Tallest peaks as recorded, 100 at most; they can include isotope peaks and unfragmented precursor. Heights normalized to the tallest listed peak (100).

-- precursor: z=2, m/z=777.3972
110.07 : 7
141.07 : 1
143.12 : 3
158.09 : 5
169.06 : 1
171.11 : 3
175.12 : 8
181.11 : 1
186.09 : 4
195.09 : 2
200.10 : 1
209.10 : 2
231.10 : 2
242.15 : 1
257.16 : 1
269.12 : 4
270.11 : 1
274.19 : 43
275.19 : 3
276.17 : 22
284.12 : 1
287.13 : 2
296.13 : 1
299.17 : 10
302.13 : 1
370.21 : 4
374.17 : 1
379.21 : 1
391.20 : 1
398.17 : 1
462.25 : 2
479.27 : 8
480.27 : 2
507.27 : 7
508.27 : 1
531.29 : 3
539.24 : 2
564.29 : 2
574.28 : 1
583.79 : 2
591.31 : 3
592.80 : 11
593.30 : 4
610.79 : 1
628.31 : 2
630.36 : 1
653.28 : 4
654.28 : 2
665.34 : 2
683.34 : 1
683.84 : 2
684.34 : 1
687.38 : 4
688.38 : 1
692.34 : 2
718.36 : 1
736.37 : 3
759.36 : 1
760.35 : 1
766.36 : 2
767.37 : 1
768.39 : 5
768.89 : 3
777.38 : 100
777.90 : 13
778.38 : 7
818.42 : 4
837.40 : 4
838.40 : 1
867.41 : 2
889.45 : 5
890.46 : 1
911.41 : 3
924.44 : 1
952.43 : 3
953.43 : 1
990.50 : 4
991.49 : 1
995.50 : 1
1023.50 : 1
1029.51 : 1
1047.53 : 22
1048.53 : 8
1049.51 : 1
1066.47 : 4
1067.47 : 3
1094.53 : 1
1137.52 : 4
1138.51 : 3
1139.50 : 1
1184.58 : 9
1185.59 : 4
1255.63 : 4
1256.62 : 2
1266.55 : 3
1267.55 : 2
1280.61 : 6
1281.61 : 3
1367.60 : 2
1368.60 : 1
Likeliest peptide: GLQAHGTAMGVAADVR (confident, 99%)
Modifications: none
Molecular formula: C64H108N22O21S
Bond coverage: 13 of 15
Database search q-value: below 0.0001
Organism: Myxococcus xanthus
Precursor neutral mass: 1552.780 Da
Stretches of unproven order: G1-L2, A13-D14
What each peak is: 175.12 [y_1]; 274.19 [y_2]; 531.29 [y_5]; 630.36 [y_6]; 687.38 [y_7]; 818.42 [y_8]; 889.45 [y_9]; 990.50 [y_10]; 1047.53 [y_11]; 1184.58 [y_12]; 592.80 [y_12^2+]; 1255.63 [y_13]; 628.31 [y_13^2+]; 692.34 [y_14^2+]; 171.11 [b_2]; 299.17 [b_3]; 370.21 [b_4]; 507.27 [b_5]; 564.29 [b_6]; 665.34 [b_7]; 736.37 [b_8]; 867.41 [b_9]; 924.44 [b_10]; 1023.50 [b_11]; 1094.53 [b_12]; 1280.61 [b_14]; 158.09 [y_1-NH3]; 257.16 [y_2-NH3]; 1029.51 [y_11-H2O]; 583.79 [y_12-H2O^2+]; 683.34 [y_14-H2O^2+]; 683.84 [y_14-NH3^2+]; 718.36 [b_8-H2O]; 574.28 [b_13-H2O^2+]; 143.12 [a_2]; 479.27 [a_5]; 995.50 [a_11]; 768.39 [p-H2O^2+]; 181.11 [int AH-CO]; 195.09 [int HG]; 200.10 [int QA]; 209.10 [int AH]; 242.15 [int LQ]; 296.13 [int HGT]; 110.07 [imm. H]; 275.19 [y_2 M+1]; 480.27 [a_5 M+1]; 508.27 [b_5 M+1]; 593.30 [y_12^2+ M+1]; 684.34 [y_14-NH3^2+ M+1]; 688.38 [y_7 M+1]; 768.89 [p-H2O^2+ M+1]; 890.46 [y_9 M+1]; 1048.53 [y_11 M+1]; 1185.59 [y_12 M+1]; 1256.62 [y_13 M+1]; 1281.61 [b_14 M+1]

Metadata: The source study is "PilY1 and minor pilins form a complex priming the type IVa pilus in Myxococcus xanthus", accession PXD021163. Taxonomy: Myxococcus xanthus DK 1622. Recorded for this sample: strain: DK1622 derivative. Digestion enzyme: trypsin. Which instrument? Q Exactive.